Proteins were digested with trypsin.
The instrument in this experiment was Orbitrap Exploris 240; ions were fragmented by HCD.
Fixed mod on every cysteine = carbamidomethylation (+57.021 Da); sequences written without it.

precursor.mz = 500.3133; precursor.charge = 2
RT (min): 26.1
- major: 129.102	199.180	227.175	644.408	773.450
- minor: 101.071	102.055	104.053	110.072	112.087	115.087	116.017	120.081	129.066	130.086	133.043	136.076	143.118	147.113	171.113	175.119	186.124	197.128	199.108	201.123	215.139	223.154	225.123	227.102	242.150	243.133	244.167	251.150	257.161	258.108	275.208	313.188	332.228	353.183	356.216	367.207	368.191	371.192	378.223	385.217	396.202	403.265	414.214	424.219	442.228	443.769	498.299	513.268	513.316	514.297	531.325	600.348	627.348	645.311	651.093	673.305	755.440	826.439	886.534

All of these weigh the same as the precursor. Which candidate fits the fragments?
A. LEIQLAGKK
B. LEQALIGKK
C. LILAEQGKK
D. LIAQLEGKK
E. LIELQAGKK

Select E (LIELQAGKK).

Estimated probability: 0.99
Fragment ions:
199.180	a2
773.450	y7
129.102	y1-H2O
227.175	b2
644.408	y6
755.440	y7-H2O
886.534	y8
403.265	y4
332.228	y3
531.325	y5
356.216	b3
514.297	y5-NH3
215.139	IE-CO internal
147.113	y1
243.133	IE internal
353.183	ELQ-H2O internal
186.124	GK internal
371.192	ELQ internal
443.769	y8++
257.161	AGK internal
385.217	QAGK internal
101.071	Imm-Q
102.055	Imm-E
275.208	y2
130.086	y1-NH3
442.228	ELQA internal
242.150	LQ internal
225.123	IE-H2O internal
378.223	y7-H2O++
313.188	LQA internal
129.066	AG internal